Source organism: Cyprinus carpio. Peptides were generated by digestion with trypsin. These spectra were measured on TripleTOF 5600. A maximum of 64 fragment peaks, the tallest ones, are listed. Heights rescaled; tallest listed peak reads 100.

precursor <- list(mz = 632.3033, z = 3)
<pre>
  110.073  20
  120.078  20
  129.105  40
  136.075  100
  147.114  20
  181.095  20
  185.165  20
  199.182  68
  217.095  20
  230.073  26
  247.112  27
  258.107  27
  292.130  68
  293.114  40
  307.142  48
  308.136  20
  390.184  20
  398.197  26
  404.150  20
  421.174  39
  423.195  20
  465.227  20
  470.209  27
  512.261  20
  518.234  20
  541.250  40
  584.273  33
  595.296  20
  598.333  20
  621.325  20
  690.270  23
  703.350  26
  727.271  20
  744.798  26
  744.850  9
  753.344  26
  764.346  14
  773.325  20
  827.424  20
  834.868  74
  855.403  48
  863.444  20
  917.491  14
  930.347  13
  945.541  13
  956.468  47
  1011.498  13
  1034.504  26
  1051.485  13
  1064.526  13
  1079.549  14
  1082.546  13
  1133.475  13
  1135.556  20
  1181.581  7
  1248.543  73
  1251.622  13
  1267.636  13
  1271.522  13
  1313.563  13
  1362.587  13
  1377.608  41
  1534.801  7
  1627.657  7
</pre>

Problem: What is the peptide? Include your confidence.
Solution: {"LIYQEYETGKEAYC[+57.0215]K": "confident, 99%"}

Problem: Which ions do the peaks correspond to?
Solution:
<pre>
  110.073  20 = ?
  120.078  20 = ?
  129.105  40 = y(1)-H2O
  136.075  100 = imm Y
  147.114  20 = y(1)
  181.095  20 = ?
  185.165  20 = ?
  199.182  68 = a(2)
  217.095  20 = ?
  230.073  26 = ?
  247.112  27 = ?
  258.107  27 = ?
  292.130  68 = ?
  293.114  40 = ?
  307.142  48 = y(2)
  308.136  20 = ?
  390.184  20 = ?
  398.197  26 = ?
  404.150  20 = ?
  421.174  39 = internal YQE
  423.195  20 = ?
  465.227  20 = ?
  470.209  27 = y(3)
  512.261  20 = ?
  518.234  20 = ?
  541.250  40 = y(4)
  584.273  33 = ?
  595.296  20 = ?
  598.333  20 = ?
  621.325  20 = ?
  690.270  23 = ?
  703.350  26 = ?
  727.271  20 = ?
  744.798  26 = ?
  744.850  9 = ?
  753.344  26 = y(12)++
  764.346  14 = ?
  773.325  20 = ?
  827.424  20 = ?
  834.868  74 = y(13)++
  855.403  48 = y(7)
  863.444  20 = ?
  917.491  14 = ?
  930.347  13 = ?
  945.541  13 = ?
  956.468  47 = y(8)
  1011.498  13 = ?
  1034.504  26 = ?
  1051.485  13 = ?
  1064.526  13 = ?
  1079.549  14 = ?
  1082.546  13 = ?
  1133.475  13 = ?
  1135.556  20 = ?
  1181.581  7 = ?
  1248.543  73 = y(10)
  1251.622  13 = ?
  1267.636  13 = ?
  1271.522  13 = ?
  1313.563  13 = ?
  1362.587  13 = ?
  1377.608  41 = y(11)
  1534.801  7 = ?
  1627.657  7 = ?
</pre>

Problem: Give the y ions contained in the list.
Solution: y1, y2, y3, y4, y7, y8, y10, y11, y12 and y13.